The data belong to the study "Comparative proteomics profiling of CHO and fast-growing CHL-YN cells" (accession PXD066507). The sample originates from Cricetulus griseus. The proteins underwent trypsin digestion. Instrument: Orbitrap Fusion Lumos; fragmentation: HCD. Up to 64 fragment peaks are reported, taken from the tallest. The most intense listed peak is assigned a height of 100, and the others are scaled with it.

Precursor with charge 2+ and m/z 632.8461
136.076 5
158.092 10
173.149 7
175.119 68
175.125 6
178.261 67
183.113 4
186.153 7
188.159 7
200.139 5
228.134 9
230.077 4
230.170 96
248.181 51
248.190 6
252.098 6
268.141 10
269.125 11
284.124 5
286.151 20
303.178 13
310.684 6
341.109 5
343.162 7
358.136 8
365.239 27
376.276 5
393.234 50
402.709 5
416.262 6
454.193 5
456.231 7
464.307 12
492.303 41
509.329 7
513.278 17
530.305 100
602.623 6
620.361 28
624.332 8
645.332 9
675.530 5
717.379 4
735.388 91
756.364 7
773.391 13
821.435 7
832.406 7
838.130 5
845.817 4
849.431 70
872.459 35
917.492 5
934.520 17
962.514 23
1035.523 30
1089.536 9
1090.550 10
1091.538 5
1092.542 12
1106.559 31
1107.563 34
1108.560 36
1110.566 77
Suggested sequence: (+229.16)-YVQDNLQR (99%)
Modifications: a TMT 6/10/11-plex tag on the N-terminus; Chemical formula: C52[13C]4H90N15[15N]O17; Theoretical neutral mass: 1263.6774 Da; Matched intensity: 62%; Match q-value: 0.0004; Residues whose order the peaks leave open: none
Ions assigned:
136.076 5 immonium Y
158.092 10 y1-NH3
173.149 7 unknown
175.119 68 y1
175.125 6 unknown
178.261 67 unknown
183.113 4 unknown
186.153 7 unknown
188.159 7 unknown
200.139 5 int VQ-CO
228.134 9 int VQ
230.077 4 int DN
230.170 96 whole tag
248.181 51 unknown
248.190 6 unknown
252.098 6 unknown
268.141 10 unknown
269.125 11 unknown
284.124 5 unknown
286.151 20 y2-NH3
303.178 13 y2
310.684 6 unknown
341.109 5 unknown
343.162 7 int VQD
358.136 8 int QDN
365.239 27 a1
376.276 5 unknown
393.234 50 b1
402.709 5 unknown
416.262 6 y3
454.193 5 unknown
456.231 7 unknown
464.307 12 a2
492.303 41 b2
509.329 7 unknown
513.278 17 y4-NH3
530.305 100 y4
602.623 6 unknown
620.361 28 b3
624.332 8 parent-NH3^2
645.332 9 y5
675.530 5 unknown
717.379 4 b4-H2O
735.388 91 b4
756.364 7 y6-NH3
773.391 13 y6
821.435 7 a5
832.406 7 b5-NH3
838.130 5 unknown
845.817 4 unknown
849.431 70 b5
872.459 35 y7
917.492 5 unknown
934.520 17 a6
962.514 23 b6
1035.523 30 unknown
1089.536 9 unknown
1090.550 10 unknown
1091.538 5 unknown
1092.542 12 unknown
1106.559 31 unknown
1107.563 34 unknown
1108.560 36 unknown
1110.566 77 unknown